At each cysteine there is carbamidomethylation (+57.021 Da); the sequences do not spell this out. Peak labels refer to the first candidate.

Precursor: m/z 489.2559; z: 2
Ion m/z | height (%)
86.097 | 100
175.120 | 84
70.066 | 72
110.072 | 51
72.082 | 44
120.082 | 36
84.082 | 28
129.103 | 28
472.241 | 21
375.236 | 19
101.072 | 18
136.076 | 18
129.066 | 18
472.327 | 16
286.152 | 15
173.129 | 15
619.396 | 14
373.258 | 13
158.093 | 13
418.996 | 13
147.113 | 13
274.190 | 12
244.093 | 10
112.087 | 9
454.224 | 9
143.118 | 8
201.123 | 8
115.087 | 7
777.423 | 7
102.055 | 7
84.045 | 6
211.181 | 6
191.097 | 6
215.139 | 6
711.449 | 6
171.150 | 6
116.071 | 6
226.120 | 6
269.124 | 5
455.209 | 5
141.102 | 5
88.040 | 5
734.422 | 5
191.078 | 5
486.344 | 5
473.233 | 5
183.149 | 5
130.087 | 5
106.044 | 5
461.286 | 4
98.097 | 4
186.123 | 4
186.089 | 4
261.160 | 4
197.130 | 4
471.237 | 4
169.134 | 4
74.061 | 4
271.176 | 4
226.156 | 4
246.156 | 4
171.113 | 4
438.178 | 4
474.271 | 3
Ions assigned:
72.082 imm(V)
88.040 imm(D)
101.072 a2+
112.087 imm(R-NH3)
120.082 imm(F)
129.066 b2+
158.093 y1-NH3+
175.120 y1+
244.093 b3+
274.190 y2+
373.258 y3+
472.327 y4+
619.396 y5+
734.422 y6+
Call: AGDDFVVVR
P(correct): 99%
Precursor mass error: -0.6 ppm; Explained intensity: 33%; Bond coverage: 7 of 8; From protein: Bifunctional F420 biosynthesis protein FbiB (fbiB1, A0ABY3Z5N7); Position in protein: 443-451

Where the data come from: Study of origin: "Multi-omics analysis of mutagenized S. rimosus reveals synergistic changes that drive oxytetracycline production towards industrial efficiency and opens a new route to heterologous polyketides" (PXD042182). Biological source: Streptomyces rimosus subsp. rimosus. Sample details: material: cells. The proteins were cleaved with trypsin. The experiment used Q Exactive HF as its mass spectrometer. The peak lists were processed by MaxQuant, which moves fragments of known charge to their 1+ m/z.